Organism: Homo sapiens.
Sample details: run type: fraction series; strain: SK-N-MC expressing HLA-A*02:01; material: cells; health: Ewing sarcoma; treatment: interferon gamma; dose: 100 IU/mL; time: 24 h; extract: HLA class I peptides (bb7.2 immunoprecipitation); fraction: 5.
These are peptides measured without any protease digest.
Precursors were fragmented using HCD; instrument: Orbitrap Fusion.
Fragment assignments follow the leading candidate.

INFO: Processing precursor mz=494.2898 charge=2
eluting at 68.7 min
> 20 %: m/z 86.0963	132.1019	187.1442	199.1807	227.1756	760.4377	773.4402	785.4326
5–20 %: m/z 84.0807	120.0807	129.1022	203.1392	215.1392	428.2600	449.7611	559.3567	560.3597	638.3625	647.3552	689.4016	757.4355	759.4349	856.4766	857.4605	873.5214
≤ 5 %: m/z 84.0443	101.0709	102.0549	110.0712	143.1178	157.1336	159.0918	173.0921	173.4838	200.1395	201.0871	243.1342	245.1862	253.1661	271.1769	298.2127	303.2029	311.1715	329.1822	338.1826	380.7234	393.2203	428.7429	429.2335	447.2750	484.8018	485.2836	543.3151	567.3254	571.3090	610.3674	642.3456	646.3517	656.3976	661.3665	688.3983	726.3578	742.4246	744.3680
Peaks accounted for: y1 at 132.1019; y2 at 203.1392; y7 at 773.4402; b2 at 215.1392; b5 at 543.3151; b6 at 656.3976; b7 at 785.4326; b7 2+ at 393.2203; b8 at 856.4766; b8 2+ at 428.7429; y8-NH3 at 857.4605; y8-NH3 2+ at 429.2335; a2 at 187.1442; precursor-H2O 2+ at 485.2836; int(TA) at 173.0921; int(AK) at 200.1395; int(EA) at 201.0871; int(EL) at 243.1342; int(AKE-H2O) at 311.1715; int(AKE) at 329.1822; imm. E-H2O at 84.0443; imm. K-NH3 at 84.0807; imm. L/I at 86.0963; imm. E at 102.0549
Leading candidate: LTAKELEAL
Match confidence: firm, 98%
Modifications: none | Chemical formula: C44H78N10O15 | Calculated monoisotopic mass: 986.5648 Da | Intensity explained: 50% | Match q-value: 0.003 | Organism: Homo sapiens | Residues the ladder does not order: L1-T2, A3-E5
Probably co-isolated: LLAEGTLRL/2 at m/z 493.31, with b2 at 227.1756; b3 at 298.2127; y5 at 559.3567; y6 at 688.3983; y7 at 759.4349